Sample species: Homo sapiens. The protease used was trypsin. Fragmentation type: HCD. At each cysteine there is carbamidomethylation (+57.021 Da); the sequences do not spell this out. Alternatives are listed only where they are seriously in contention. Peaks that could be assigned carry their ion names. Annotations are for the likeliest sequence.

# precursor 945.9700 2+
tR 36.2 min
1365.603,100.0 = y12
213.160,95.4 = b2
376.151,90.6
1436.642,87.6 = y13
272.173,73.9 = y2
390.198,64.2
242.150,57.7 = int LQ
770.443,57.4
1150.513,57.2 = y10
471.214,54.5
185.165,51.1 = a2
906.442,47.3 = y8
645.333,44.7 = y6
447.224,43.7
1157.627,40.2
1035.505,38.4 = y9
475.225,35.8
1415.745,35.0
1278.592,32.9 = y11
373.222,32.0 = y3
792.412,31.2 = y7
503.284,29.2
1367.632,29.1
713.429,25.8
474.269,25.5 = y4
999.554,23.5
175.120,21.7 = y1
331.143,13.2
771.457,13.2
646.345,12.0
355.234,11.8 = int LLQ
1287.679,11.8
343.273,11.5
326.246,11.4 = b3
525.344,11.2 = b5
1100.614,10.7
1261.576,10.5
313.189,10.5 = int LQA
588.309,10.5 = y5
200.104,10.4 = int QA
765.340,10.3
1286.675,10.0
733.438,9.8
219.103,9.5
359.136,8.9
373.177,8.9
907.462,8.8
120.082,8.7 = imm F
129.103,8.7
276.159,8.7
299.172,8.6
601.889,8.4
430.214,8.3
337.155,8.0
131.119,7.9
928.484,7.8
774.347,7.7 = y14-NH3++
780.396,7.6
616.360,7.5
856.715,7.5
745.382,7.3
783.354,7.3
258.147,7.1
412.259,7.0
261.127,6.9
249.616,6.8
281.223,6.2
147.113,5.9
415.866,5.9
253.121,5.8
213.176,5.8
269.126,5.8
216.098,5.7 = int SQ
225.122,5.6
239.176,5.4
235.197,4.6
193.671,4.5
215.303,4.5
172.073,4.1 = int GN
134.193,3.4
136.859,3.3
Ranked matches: {"VLLQASQDENFGNTTPR as its M+1 isotope": "more likely than not", "VLLQ[Deamidated]ASQDENFGNTTPR": "less likely"}
Either deamidation, or the instrument picked a heavier isotope.
Organism: Homo sapiens